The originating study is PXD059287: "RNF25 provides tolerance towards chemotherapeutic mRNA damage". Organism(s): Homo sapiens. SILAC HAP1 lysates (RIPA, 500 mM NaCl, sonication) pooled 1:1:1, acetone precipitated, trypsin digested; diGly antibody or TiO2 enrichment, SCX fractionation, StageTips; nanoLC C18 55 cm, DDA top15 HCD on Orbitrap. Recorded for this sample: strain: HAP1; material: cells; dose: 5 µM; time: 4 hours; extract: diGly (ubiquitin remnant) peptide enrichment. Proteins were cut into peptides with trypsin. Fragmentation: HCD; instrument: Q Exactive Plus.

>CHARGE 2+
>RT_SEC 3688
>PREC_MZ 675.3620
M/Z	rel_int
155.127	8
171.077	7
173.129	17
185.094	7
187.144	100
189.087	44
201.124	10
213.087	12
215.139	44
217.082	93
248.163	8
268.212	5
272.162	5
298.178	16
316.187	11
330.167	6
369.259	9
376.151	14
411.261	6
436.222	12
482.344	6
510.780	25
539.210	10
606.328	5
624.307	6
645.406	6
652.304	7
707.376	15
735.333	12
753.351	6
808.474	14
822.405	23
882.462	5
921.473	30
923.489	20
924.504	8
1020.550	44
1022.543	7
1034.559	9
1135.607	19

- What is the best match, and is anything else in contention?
  SELPDYYLTIK[+8.0142]
Reliability: 0.99

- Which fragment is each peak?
    155.127 y1
  189.087 a2
  217.082 b2
  268.212 y2
  330.167 b3
  369.259 y3
  376.151 internal-PDY
  482.344 y4
  510.780 y8++
  645.406 y5
  652.304 internal-PDYYL
  753.351 internal-PDYYLT
  808.474 y6
  923.489 y7
  1020.550 y8

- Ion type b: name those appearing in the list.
  b2 and b3.